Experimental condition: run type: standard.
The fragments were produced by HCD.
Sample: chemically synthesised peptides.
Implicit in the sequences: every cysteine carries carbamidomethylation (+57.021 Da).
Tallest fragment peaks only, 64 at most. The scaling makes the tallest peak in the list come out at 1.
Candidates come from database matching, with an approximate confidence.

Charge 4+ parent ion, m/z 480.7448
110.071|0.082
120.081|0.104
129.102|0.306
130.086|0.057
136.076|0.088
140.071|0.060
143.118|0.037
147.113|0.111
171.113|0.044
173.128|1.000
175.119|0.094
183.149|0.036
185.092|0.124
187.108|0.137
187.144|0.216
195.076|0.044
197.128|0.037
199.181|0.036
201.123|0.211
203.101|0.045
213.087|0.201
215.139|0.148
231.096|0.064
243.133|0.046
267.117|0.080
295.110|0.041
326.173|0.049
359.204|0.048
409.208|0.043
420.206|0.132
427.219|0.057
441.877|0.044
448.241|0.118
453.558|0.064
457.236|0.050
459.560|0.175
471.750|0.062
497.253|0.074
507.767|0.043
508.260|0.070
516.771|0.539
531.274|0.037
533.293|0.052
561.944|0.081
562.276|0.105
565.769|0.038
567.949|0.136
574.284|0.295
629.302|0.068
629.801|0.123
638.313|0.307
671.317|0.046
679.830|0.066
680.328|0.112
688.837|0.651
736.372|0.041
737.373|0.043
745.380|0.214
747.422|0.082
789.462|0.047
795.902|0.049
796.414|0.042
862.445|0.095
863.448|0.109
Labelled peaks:
175.12 → y1+ +R
448.24 → y7++
516.77 → y8++ +H
574.28 → y9++ +D
638.31 → y10++ +Q
688.84 → y11++ +T
459.56 → y11+++
745.38 → y12++ +L
497.25 → y12+++
795.90 → y13++ +T
201.12 → b2+ +SL
507.77 → y8-H2O++
508.26 → y8-NH3++
565.77 → y9-NH3++
629.30 → y10-H2O++
629.80 → y10-NH3++
679.83 → y11-H2O++
680.33 → y11-NH3++
736.37 → y12-H2O++
173.13 → a2+
187.14 → internal TL-CO
197.13 → internal TL-H2O
203.10 → internal ET-CO
213.09 → internal ET-H2O
215.14 → internal TL
231.10 → internal ET
243.13 → internal LE
110.07 → immonium H
136.08 → immonium Y
Possible identities:
1. SLETLTQDHSNTVRYR [99%]
Mods: none | Bonds covered: 9 of 15 | Neutral mass: 1918.950 Da | Residues the ladder does not order: S1-L2, S10-Y15